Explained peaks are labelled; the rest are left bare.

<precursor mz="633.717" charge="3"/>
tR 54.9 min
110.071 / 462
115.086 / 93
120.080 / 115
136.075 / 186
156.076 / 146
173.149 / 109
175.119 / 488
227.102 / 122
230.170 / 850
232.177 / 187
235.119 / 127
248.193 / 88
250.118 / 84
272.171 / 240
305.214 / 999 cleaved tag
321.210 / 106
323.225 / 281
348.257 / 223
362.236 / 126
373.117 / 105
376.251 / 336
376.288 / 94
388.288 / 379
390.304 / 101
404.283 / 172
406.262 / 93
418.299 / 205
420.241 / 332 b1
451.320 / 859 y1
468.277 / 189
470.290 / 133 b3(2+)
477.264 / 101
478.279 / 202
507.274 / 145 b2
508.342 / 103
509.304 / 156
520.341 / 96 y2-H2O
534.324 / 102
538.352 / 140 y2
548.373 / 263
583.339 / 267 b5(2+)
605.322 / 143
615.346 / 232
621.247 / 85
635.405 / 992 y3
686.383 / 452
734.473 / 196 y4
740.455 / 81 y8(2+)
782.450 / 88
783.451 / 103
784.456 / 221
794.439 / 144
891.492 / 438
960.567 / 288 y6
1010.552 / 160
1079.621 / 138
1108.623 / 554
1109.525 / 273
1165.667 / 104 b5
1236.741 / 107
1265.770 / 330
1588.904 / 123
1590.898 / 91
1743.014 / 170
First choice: (tmtpro)-DSK(tmtpro)PEVPSK(tmtpro)
Match probability: 99%
Alternative assignments: none
Modifications: a TMTpro tag on the N-terminus, a TMTpro tag on K3 and a TMTpro tag on K9
Elemental formula: C66[13C]21H146N14[15N]6O25
Matched intensity: 31%
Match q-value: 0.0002
Protein match: FMR1-interacting protein NUFIP1 (Nufip1, Q9QXX8)
Neutral mass: 1898.129 Da

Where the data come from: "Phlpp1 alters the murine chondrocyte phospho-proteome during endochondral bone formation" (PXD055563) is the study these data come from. This sample is of Mus musculus origin. Conditions of this sample: material: chondrocytes; extract: total protein (unenriched); fraction: 06. Enzymatic digestion was performed using trypsin. MS instrument: Orbitrap Fusion Lumos.